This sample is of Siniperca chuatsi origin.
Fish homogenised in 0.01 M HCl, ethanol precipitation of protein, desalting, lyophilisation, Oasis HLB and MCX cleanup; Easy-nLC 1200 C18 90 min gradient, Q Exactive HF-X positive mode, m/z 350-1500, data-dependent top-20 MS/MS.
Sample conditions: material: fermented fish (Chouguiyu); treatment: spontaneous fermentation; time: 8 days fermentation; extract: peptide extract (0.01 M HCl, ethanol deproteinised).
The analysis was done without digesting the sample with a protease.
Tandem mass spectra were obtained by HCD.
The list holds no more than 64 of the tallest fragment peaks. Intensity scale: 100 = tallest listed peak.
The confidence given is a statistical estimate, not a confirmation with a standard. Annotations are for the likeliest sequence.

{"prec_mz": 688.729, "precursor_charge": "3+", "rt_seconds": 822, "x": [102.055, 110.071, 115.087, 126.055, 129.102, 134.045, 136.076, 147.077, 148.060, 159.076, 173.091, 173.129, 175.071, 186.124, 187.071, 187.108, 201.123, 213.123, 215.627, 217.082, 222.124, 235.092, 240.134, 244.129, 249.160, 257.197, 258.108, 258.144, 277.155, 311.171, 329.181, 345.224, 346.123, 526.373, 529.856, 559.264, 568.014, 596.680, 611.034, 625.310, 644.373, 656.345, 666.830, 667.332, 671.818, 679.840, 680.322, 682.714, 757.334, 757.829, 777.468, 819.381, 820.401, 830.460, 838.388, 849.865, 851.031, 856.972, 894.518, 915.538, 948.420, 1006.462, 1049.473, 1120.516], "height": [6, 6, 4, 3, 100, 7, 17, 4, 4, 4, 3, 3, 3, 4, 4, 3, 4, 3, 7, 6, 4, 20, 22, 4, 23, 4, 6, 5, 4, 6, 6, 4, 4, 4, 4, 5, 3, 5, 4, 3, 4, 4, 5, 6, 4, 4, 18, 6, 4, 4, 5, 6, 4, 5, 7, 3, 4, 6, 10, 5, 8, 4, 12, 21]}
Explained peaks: y1 = 134.045, y2 = 235.092, y8 = 820.401, y10 = 1006.462, y16++ = 830.460, y17++ = 894.518, y17+++ = 596.680, b2 = 277.155, b9++ = 529.856, b16++ = 851.031, b17++ = 915.538, y2-H2O = 217.082, y3-H2O = 346.123, y11-NH3++ = 559.264, a2 = 249.160, precursor-H2O+++ = 682.714, immonium E = 102.055, immonium Y = 136.076
Putative IDs:
#1 YLKGKLVKKEGGKATVETD - 90%
Elemental formula: C92H158N24O29; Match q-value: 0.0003; Measured neutral mass: 2063.165 Da